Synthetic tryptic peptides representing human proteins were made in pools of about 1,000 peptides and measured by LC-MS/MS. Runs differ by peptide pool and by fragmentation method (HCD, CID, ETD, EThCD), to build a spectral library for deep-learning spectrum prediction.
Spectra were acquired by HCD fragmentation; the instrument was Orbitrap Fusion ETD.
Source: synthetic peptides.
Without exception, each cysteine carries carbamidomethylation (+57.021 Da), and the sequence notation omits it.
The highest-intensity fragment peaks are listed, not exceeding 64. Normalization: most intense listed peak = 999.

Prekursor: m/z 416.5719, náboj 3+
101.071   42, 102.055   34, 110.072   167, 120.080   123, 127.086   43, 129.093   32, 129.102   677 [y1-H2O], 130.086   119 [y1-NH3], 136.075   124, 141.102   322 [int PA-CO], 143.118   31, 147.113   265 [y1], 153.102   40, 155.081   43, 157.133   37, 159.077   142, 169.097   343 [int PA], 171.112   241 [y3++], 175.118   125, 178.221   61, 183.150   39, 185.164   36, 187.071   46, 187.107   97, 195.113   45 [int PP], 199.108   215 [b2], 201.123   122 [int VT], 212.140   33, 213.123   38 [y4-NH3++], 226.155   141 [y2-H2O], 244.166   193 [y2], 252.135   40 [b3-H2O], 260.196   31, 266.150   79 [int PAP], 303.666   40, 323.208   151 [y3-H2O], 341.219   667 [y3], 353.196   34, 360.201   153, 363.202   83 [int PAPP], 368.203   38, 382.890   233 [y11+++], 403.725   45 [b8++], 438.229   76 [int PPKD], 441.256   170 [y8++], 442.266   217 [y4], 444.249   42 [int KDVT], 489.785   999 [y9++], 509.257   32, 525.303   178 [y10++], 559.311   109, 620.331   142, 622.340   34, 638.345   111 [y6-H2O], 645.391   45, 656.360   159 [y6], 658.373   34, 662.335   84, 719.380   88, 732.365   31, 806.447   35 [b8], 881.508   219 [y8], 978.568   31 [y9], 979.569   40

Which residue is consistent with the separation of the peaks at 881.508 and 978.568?
Gap of 97.060 observed, consistent with residue mass 97.053 for proline (P).

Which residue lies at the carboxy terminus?
That is lysine (K).

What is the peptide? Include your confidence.
- TPAPPKDVTPPK [0.99]